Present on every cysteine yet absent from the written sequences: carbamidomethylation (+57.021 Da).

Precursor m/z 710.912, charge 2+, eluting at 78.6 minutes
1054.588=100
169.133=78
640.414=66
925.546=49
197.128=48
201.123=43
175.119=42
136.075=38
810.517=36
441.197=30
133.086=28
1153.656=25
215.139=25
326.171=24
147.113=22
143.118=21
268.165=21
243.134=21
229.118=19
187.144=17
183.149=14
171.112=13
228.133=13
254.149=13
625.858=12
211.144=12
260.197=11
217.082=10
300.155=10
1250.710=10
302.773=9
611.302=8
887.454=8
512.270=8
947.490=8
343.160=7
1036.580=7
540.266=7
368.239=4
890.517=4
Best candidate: GLPVEDVAPAALLR
Certainty: very strong, 99%
PTMs: none | Formula: C64H109N17O19 | Theoretical neutral mass: 1419.8086 Da | Measured neutral mass: 1419.809 Da | Order not shown by the fragments: G1-L2, V7-A8, P9-L13
Assigned peaks: [(143.118, "a2"), (169.133, "int. PV-CO"), (171.112, "b2"), (175.119, "y1"), (183.149, "int. LP-CO"), (197.128, "int. PV"), (201.123, "int. VE-CO"), (211.144, "int. LP"), (229.118, "int. VE"), (268.165, "b3"), (326.171, "int. PVE"), (441.197, "int. PVED"), (540.266, "int. PVEDV"), (611.302, "b6"), (625.858, "y12++"), (640.414, "y6"), (810.517, "y8"), (925.546, "y9"), (1036.580, "y10-H2O"), (1054.588, "y10"), (1153.656, "y11"), (1250.710, "y12")]

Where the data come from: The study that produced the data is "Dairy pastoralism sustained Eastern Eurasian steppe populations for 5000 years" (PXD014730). Ancient dental calculus from individuals at archaeological sites in the Eastern Eurasian steppe was analysed by shotgun proteomics to detect dietary milk proteins. The aim was to date the onset of ruminant and horse dairying across about 5000 years. Sample conditions: organism: Homo sapiens (ancient); material: dental calculus; extract: demineralized, SP3 protein extraction. Digestion was done with trypsin. Note that the instrument was Q Exactive.